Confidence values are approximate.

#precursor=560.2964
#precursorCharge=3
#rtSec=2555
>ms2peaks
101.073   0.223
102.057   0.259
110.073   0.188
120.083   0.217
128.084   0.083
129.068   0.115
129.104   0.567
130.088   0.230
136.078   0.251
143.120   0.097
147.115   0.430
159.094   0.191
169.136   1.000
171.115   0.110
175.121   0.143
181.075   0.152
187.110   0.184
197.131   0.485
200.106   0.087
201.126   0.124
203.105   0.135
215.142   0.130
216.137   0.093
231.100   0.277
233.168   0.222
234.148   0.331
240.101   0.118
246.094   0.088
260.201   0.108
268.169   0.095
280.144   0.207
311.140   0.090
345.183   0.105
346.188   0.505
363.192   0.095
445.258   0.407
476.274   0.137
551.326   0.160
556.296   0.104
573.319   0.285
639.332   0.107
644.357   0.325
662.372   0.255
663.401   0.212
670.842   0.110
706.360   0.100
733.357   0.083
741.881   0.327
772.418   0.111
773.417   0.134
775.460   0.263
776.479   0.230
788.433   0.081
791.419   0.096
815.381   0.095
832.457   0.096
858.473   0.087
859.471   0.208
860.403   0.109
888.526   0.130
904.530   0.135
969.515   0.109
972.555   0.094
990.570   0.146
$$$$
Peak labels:
  147.115 y1 +K
  234.148 y2 +S
  363.192 y3 +E
  476.274 y4 +L
  832.457 y7 +DQL
  969.515 y8 +H
  670.842 y11^2+ +WNA
  706.360 y12^2+ +A
  741.881 y13^2+ +A
  791.419 y14^2+ +V
  197.131 b2 +PV
  268.169 b3 +A
  639.332 b6 +AWN
  129.104 y1-H2O
  130.088 y1-NH3
  216.137 y2-H2O
  345.183 y3-H2O
  169.136 a2
  101.073 imm. Q
  102.057 imm. E
  110.073 imm. H
  159.094 imm. W
Proposed sequence: PVAAWNAHDQLLESK, very strong
Modified residues: none
Calculated monoisotopic mass: 1677.8475 Da
Mass error: +11.8 ppm
Bond coverage: 11 of 14
From protein: Aminopeptidase (RAK27_08265, A0AAW9JPS3)
Neutral mass: 1677.867 Da
Peptide ends: one end was not made by the enzyme

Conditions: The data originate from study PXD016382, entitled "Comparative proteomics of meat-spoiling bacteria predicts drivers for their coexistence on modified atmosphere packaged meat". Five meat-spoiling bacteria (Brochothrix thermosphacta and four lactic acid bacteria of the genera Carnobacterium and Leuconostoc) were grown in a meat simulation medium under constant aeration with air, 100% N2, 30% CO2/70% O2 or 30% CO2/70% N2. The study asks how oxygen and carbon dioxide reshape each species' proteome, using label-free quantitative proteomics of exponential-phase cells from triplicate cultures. Experimental condition: material: bacterial cells; medium: meat simulation medium; time: exponential growth phase. The sample was digested using trypsin. The fragmentation method was HCD, and the measurements were made on Q Exactive HF-X.